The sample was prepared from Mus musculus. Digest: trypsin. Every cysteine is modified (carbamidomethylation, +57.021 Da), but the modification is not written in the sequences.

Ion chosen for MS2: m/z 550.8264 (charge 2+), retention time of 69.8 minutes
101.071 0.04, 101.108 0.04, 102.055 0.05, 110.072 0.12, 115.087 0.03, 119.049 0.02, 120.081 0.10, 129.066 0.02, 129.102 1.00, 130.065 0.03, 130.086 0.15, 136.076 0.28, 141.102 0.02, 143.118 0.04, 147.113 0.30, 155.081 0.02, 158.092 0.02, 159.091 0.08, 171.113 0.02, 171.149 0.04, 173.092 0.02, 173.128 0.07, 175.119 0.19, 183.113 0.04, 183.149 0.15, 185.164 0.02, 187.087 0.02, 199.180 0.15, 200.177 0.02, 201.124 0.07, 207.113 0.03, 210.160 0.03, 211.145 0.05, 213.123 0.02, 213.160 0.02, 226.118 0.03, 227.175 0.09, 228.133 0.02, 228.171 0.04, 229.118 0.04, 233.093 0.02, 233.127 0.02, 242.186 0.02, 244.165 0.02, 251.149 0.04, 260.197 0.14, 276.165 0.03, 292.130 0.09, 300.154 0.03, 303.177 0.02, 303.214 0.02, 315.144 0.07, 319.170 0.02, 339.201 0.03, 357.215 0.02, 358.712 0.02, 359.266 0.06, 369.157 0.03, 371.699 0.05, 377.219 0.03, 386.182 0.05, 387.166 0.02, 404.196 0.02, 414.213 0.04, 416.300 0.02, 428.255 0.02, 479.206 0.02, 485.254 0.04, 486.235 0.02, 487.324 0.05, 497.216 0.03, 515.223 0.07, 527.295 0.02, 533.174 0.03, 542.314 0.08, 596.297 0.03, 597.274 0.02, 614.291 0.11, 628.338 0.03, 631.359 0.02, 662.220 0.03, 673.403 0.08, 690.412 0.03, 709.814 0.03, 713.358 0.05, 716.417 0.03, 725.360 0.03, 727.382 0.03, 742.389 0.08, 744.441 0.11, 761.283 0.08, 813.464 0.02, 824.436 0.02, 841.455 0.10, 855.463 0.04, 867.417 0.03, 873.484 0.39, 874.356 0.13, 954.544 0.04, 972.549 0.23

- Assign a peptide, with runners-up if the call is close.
  KVEAWQVLK, secure

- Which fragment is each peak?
  - 129.102: y1-H2O+
- 873.484: y7+
- 147.113: y1+
- 972.549: y8+
- 130.086: y1-NH3+
- 260.197: y2+
- 744.441: y6+
- 841.455: b7+
- 159.091: W immonium
- 542.314: parent-NH3++
- 742.389: b6+
- 673.403: y5+
- 515.223: EAWQ internal
- 359.266: y3+
- 487.324: y4+
- 386.182: AWQ internal
- 371.699: b6++
- 211.145: b2-NH3+
- 102.055: E immonium
- 101.108: a1+
- 954.544: b8+
- 101.071: Q immonium
- 228.171: b2+
- 485.254: AWQV internal
- 855.463: y7-H2O+
- 414.213: WQV internal
- 210.160: b2-H2O+
- 339.201: b3-H2O+
- 369.157: EAW-H2O internal
- 725.360: b6-NH3+
- 300.154: VEA internal
- 242.186: y2-H2O+
- 200.177: a2+
- 824.436: b7-NH3+
- 357.215: b3+
- 244.165: y4++
- 387.166: EAW internal
- 486.235: VEAW internal
- 813.464: a7+
- 527.295: WQVL internal
- 428.255: b4+

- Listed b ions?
  b2, b3, b4, b6, b7 and b8.

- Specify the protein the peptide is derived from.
  Extracellular calcium-sensing receptor (Casr, Q9QY96), residues 454 to 462.

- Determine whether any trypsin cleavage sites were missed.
  Uncut after K1; total 1.

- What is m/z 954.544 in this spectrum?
  m/z 954.544 is due to b8+, that is, the first 8 residues (KVEAWQVL), charge 1+.